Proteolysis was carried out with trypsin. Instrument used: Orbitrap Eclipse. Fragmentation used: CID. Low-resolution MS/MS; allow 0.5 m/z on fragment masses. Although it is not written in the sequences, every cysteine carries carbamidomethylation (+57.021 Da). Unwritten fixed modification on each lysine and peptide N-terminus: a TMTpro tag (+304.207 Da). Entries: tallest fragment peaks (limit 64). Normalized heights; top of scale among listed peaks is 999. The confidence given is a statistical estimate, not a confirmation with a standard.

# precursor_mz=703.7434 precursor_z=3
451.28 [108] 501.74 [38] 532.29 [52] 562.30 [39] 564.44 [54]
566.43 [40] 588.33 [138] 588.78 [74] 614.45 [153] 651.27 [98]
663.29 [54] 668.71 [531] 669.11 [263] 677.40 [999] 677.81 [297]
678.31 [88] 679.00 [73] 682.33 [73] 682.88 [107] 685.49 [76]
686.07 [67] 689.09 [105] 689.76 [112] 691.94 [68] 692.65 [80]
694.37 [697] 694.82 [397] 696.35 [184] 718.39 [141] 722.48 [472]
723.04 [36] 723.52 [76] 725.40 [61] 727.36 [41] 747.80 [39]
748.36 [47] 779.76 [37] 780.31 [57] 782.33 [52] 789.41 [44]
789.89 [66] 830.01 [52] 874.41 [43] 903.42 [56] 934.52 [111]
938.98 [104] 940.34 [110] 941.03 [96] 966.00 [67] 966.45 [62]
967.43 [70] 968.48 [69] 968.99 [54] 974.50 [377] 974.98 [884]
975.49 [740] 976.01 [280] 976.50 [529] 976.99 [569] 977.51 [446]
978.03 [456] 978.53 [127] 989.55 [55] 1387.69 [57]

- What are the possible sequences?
  GGIGESTLRPDGTLK - 0.99

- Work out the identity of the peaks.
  {"451.28": "y1", "564.44": "y2", "722.48": "y4", "934.52": "y6", "696.35": "y10++", "789.41": "y12++", "874.41": "y14++", "532.29": "b3", "718.39": "b5", "588.33": "b9++", "1387.69": "b11", "694.37": "b11++", "723.04": "b12++", "830.01": "b14++"}

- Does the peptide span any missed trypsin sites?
  No, none.

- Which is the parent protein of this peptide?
  Molybdopterin-dependent oxidoreductase (J4032_11405, A0ABY3WHK7), residues 26 to 40 (shared; other genes: 1).

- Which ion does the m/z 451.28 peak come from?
  m/z 451.28 is y1: the last residue (K), charge 1+.

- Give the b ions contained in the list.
  b3, b5, b9, b11, b12 and b14.